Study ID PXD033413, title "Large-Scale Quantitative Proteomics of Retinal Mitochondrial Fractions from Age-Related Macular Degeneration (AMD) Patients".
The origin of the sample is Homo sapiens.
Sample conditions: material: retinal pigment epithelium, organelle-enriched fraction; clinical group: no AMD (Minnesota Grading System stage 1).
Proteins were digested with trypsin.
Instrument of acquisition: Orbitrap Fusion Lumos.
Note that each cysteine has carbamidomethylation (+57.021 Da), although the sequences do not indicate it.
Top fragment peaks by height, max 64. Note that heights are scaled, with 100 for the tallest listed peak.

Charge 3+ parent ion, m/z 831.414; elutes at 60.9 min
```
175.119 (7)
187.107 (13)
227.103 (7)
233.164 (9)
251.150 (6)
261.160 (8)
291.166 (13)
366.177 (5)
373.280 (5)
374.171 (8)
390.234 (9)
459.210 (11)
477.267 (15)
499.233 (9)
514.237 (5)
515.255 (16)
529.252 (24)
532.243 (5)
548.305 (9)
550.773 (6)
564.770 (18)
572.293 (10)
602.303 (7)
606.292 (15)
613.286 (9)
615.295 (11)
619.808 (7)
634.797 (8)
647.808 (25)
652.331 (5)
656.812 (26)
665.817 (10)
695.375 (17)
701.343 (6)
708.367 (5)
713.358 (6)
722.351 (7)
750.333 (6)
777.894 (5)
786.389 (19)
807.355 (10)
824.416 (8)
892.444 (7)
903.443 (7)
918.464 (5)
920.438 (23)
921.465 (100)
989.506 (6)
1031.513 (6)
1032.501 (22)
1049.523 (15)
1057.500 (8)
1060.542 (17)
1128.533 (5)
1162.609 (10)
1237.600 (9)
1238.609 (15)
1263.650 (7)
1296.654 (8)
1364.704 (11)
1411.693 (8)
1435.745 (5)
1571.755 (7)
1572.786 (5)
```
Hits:
1) DVFHNHGIHATTIQPEFASVGSK	near certain
Modifications: none; Molecular formula: C111H166N32O34; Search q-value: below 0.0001; Taxon: Homo sapiens; Observed mass: 2491.220 Da; Residues whose order the peaks leave open: D1-H4, N5-H6, G21-K23
Peak identities:
- 187.11: a2
- 227.10: internal PE
- 251.15: internal IH
- 291.17: y3
- 374.17: internal PEF
- 390.23: y4
- 477.27: y5
- 499.23: b4
- 529.25: b9(2+)
- 532.24: internal PEFAS
- 548.31: y6
- 564.77: b10(2+)
- 606.29: b11-18(2+)
- 615.30: b11(2+)
- 656.81: b12-18(2+)
- 665.82: b12(2+)
- 695.38: y7
- 713.36: b13-18(2+)
- 750.33: b6
- 777.89: y15-18(2+)
- 786.39: b14(2+)
- 807.36: b7
- 824.42: y8
- 892.44: a8
- 920.44: b8
- 921.47: y9
- 1031.51: y10-18
- 1032.50: y10-17
- 1049.52: y10
- 1057.50: b9
- 1128.53: b10
- 1162.61: y11
- 1263.65: y12
- 1364.70: y13
- 1435.75: y14
- 1572.79: y15